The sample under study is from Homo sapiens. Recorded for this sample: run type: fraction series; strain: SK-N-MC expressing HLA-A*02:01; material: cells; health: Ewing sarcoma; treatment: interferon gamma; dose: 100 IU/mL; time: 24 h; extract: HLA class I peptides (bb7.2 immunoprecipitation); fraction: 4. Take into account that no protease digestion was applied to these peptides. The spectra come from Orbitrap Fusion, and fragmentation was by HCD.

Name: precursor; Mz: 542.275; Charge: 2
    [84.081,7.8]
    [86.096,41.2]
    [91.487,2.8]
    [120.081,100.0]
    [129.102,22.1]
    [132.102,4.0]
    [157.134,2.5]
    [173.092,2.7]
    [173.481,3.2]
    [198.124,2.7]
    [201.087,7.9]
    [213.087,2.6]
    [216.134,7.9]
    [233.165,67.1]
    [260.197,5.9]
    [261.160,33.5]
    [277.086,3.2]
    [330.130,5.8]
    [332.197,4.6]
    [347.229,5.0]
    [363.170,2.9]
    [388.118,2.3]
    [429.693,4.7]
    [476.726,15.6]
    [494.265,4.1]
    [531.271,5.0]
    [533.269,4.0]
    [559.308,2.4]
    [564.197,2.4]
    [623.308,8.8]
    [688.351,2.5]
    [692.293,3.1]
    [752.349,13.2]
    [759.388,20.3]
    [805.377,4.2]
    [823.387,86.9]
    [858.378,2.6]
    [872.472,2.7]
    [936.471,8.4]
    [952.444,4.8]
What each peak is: y1 +L at 132.102 | y2 +K at 260.197 | y3 +S at 347.229 | y4 +M[Oxidation] at 494.265 | y5 +E at 623.308 | y6 +E at 752.349 | y7 +A at 823.387 | y8 +L at 936.471 | b2 +FL at 261.160 | b3 +A at 332.197 | b8 at 952.444 | b8^2 at 476.726 | y5-64 at 559.308 | y6-64 at 688.351 | y7-64 at 759.388 | y7-18 at 805.377 | y8-64 at 872.472 | a2 at 233.165 | p-18^2 at 533.269 | internal-AE-28 at 173.092 | internal-SK-18 at 198.124 | internal-AE at 201.087 | internal-SK at 216.134 | internal-EM[Oxidation] at 277.086 | internal-AEE at 330.130 | internal-M[Oxidation]SK at 363.170 | Imm-K-17 at 84.081 | Imm-L/I at 86.096 | Imm-F at 120.081
Ranking: {"FLAEEM[Oxidation]SKL": "99%"}
Calculated mass: 1082.5318 Da
Intensity explained: 90%
Bonds covered: 8 of 8
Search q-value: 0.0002
From protein: Kinesin-like protein KIF13A (KIF13A, Q9H1H9)
Location: 694-702
Protein's organism: Homo sapiens
Stretches of unproven order: none